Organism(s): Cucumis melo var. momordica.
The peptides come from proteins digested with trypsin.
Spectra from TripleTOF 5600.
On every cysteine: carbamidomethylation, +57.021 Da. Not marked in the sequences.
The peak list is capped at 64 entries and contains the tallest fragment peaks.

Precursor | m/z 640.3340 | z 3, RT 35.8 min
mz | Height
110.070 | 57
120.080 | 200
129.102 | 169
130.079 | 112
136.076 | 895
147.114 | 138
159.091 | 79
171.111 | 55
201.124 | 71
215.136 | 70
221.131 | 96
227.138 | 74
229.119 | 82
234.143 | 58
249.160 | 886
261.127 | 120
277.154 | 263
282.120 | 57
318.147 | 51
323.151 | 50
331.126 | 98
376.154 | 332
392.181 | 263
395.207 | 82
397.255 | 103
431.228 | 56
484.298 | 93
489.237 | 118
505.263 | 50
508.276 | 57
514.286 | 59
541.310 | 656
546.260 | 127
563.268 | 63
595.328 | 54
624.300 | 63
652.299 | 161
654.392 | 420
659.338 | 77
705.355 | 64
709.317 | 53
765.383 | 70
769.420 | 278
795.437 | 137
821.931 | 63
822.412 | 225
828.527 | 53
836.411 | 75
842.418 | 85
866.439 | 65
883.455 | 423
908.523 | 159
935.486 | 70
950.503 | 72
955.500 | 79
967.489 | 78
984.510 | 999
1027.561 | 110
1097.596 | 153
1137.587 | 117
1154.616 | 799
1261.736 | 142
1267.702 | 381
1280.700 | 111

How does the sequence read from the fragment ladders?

The precursor ion at m/z 640.3340 carries charge 3+, so its neutral mass is 1917.980 Da.

y ions read from the C-terminal end; the starting point is water plus a proton (19.018):
y1 147.114: +128.096 = K
y3 397.255: +250.141 = a mass that would fit H + L/I
y5 541.310: +144.055 = a mass that would fit G + S
y6 654.392: +113.082 = L/I
y7 769.420: +115.028 = D
y8 883.455: +114.035 = N
y9 984.510: +101.055 = T
y10 1097.596: +113.086 = L/I
y11 1154.616: +57.020 = G
y12 1267.702: +113.086 = L/I
MH+ exceeds the last y ion by 651.29, corresponding to a gap, not read here

Starting from a proton (1.007), the b series reads from the N-terminus:
b2 277.154: +276.147 = a mass that would fit L/I + Y
b3 392.181: +115.027 = D
b4 505.263: +113.082 = L/I
b5 652.299: +147.036 = M(+15.99)
b6 765.383: +113.084 = L/I
b7 822.412: +57.029 = G
b8 935.486: +113.074 = L/I

Partial sequence: (276.147 Da)DLM[+15.9949]LGLTNDL(144.055 Da)(250.141 Da)K. Read L as L or I.

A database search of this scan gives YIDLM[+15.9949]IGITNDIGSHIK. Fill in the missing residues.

276.147 = YI (calculated 276.147)
144.055 = GS (calculated 144.053)
250.141 = HI (calculated 250.143)
Whole peptide: calculated 1917.987 Da, measured 1917.980.

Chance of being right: 0.99
Ions assigned:
984.510: y9
136.076: immonium Y
249.160: a2
1154.616: y11
541.310: y5
883.455: y8
654.392: y6
1267.702: y12
376.154: int(DLM[+15.9949])
769.420: y7
277.154: b2
392.181: b3
822.412: b7
129.102: y1-H2O
652.299: b5
1097.596: y10
147.114: y1
261.127: int(LM[+15.9949])
489.237: int(IDLM[+15.9949])
1137.587: y11-NH3
397.255: y3
331.126: int(TND)
229.119: int(ID)
967.489: y9-NH3
201.124: int(ID-CO)
935.486: b8
765.383: b6
866.439: y8-NH3
821.931: y15++
282.120: int(GSH)
110.070: immonium H
431.228: int(LM[+15.9949]IG)
171.111: int(IG)
318.147: int(M[+15.9949]IG)
505.263: b4